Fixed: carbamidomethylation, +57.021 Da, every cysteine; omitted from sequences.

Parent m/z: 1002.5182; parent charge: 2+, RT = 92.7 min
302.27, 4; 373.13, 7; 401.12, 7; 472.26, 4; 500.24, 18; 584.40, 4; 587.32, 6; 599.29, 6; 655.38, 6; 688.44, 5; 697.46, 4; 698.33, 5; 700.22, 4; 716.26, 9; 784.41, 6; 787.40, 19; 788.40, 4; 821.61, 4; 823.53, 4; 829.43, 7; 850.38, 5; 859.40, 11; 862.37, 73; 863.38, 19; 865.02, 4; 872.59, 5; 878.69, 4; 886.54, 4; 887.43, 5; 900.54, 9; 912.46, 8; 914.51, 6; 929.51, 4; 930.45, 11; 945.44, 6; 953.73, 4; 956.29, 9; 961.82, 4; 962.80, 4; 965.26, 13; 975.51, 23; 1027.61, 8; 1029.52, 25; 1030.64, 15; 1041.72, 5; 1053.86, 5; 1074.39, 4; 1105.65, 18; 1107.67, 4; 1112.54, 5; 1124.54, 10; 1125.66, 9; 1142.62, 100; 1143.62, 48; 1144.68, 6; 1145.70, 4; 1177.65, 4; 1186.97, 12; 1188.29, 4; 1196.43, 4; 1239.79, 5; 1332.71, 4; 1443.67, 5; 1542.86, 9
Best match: DDKSKVGEAVLPGFVVSEAG
Confidence in the match: high
Elemental formula: C88H142N22O31 | Calculated mass: 2003.0211 Da | Explained intensity: 59% | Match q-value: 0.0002 | From protein: Phosphoglucomutase (SPBC32F12.10, O74374) | Position in protein: 445-464 | Organism: Schizosaccharomyces pombe | Precursor neutral mass: 2003.022 Da | Stretches of unproven order: S4-E8, G13-F14, V16-A19
Ions assigned:
| m/z | ion |
|---|---|
| 862.37 | y9 |
| 975.51 | y10 |
| 823.53 | y17 2+ |
| 887.43 | y18 2+ |
| 859.40 | b8 |
| 930.45 | b9 |
| 1029.52 | b10 |
| 1142.62 | b11 |
| 1239.79 | b12 |
| 1443.67 | b14 |
| 1542.86 | b15 |
| 965.26 | b19 2+ |
| 655.38 | b6-H2O |
| 912.46 | b9-H2O |
| 1124.54 | b11-H2O |
| 863.38 | y9 isotope |
| 1030.64 | b10 isotope |
| 1125.66 | b11-H2O isotope |
| 1143.62 | b11 isotope |

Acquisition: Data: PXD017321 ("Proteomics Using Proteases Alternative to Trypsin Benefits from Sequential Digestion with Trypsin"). The sample analysed here came from Schizosaccharomyces pombe OY26. Sample conditions: strain: oy26; material: whole cell lysate; extract: in-gel digest with AspN. The digest was prepared with Asp-N. Spectra were recorded on LTQ Orbitrap Elite using CID fragmentation. Expect fragment mass errors of up to 0.5 m/z.